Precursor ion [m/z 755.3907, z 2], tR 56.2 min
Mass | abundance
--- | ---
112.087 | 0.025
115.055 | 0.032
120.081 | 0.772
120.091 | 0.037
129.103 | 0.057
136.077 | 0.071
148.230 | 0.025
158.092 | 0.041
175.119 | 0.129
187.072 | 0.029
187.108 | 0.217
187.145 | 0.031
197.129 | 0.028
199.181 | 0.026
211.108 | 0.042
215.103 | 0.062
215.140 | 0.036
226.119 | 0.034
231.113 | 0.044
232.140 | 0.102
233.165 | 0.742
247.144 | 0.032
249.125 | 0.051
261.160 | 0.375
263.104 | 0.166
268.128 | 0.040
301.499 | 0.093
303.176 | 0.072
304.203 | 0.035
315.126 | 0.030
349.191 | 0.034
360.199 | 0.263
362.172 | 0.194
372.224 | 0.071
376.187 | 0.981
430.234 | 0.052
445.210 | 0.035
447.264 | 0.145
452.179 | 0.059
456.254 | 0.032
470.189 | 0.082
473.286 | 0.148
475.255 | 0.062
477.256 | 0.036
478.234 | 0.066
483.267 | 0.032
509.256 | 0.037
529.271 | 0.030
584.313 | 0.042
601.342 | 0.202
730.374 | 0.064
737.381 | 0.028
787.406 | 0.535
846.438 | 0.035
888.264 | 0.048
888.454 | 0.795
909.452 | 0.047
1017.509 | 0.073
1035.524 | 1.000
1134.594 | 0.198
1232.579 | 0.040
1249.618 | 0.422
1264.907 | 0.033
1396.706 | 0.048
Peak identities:
- 175.119: y1
- 232.140: y2
- 303.176: y3
- 360.199: y4
- 473.286: y5
- 601.342: y6
- 787.406: y8
- 888.454: y9
- 1035.524: y10
- 1134.594: y11
- 1249.618: y12
- 261.160: b2
- 376.187: b3
- 475.255: b4
- 158.092: y1-NH3
- 456.254: y5-NH3
- 584.313: y6-NH3
- 1017.509: y10-H2O
- 509.256: y10-H2O²⁺
- 233.165: a2
- 447.264: a4
- 187.072: int(GE)
- 187.108: int(DV-CO)
- 215.103: int(DV)
- 231.113: int(FT-H2O)
- 247.144: int(VF)
- 249.125: int(FT)
- 263.104: int(FD)
- 362.172: int(FDV)
- 112.087: Imm-R-NH3
- 120.081: Imm-F
Putative IDs:
* LFDVFTGEQIGAGR, confident
Calculated monoisotopic mass: 1508.7623 Da | Backbone bonds with an ion: 11 of 13

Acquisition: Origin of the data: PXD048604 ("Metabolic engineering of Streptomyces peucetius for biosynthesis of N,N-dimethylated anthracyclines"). Taxon: Streptomyces peucetius subsp. caesius. Enzyme: trypsin. Instrument: Q Exactive HF, HCD.